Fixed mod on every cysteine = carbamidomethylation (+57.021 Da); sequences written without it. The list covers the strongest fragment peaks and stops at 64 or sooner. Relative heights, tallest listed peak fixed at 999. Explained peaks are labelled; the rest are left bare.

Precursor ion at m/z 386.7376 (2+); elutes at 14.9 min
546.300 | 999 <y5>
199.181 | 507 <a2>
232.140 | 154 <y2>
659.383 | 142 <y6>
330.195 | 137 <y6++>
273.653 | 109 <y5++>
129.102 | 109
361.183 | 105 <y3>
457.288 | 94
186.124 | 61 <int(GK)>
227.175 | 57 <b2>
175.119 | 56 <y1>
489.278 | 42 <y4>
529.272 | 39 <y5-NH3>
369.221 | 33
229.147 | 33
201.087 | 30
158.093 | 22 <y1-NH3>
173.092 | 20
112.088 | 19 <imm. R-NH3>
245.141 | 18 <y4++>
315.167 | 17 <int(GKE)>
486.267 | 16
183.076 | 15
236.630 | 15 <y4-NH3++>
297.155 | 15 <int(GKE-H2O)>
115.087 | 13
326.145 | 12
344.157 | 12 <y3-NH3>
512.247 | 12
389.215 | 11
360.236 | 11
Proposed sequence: LIGKEGR (99%)
Mods: none
Chemical formula: C33H61N11O10
Monoisotopic mass: 771.4603 Da
Bond coverage: 6 of 6
Residues whose order the peaks leave open: none

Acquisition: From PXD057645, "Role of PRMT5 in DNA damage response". The biological source of the sample is Homo sapiens. Protease for the digest: trypsin. Fragment spectra were generated by HCD and measured on Orbitrap Exploris 240.